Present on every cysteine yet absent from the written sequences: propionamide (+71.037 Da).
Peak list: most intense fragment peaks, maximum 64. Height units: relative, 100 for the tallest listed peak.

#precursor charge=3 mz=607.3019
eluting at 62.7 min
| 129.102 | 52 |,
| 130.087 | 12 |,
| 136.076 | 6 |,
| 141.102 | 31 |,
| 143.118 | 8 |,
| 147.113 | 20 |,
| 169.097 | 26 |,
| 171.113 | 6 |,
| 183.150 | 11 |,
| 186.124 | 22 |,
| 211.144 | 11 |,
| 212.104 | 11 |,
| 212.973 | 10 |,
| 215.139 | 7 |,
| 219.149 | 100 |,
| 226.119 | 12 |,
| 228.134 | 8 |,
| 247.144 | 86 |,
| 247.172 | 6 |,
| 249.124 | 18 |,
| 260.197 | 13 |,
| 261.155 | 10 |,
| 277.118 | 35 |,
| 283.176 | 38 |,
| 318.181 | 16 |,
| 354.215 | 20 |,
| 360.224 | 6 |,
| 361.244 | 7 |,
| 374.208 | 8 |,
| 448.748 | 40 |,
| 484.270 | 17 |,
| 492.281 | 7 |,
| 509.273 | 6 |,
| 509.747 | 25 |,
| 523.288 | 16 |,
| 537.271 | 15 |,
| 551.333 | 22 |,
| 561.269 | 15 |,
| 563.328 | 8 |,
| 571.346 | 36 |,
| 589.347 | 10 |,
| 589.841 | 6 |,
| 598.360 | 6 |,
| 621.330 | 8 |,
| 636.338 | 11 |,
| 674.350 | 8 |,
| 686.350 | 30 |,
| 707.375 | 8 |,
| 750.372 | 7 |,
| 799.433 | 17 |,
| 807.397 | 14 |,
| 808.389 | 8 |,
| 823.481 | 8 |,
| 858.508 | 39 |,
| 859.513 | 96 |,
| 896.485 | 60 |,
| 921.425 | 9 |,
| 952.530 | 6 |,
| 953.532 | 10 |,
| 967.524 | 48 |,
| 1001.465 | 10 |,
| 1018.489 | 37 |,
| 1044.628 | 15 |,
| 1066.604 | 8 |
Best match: FEVQGLQPNGEEMTLK (confidence 99%)
Elemental formula: C79H126N20O27S
Calculated mass: 1818.8822 Da
Intensity explained: 23%
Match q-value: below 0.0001
Species: Bos taurus
Neutral mass: 1818.884 Da
Order not shown by the fragments: F1-E2, V3-G5
Ions assigned: y1-H2O at 129.10 | y9 at 1018.49 | b2 at 277.12 | y9(2+) at 509.75 | y1 at 147.11 | a2 at 249.12 | b5 at 561.27 | y7 at 807.40 | y2 at 260.20 | y1-NH3 at 130.09 | y9-NH3 at 1001.47 | y8 at 921.43 | y5 at 621.33 | b6 at 674.35 | y6 at 750.37 | y3 at 361.24 | y4 at 492.28
Probably co-isolated: FVAPLYYVNK, charge 2, m/z 607.34; its peaks: b2 at 247.14 | y2 at 261.16 | b3 at 318.18 | y3 at 360.22 | y4 at 523.29 | y5 at 686.35 | y6 at 799.43 | y7 at 896.49 | y8 at 967.52

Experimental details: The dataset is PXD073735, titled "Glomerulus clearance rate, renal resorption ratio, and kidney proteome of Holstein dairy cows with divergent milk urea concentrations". Species of origin: Bos taurus. The sample: strain: German Holstein; material: kidney cortex and medulla; medium: total mixed ration, 15% crude protein. Digestion of the proteins employed trypsin. Acquisition was done on Q Exactive HF.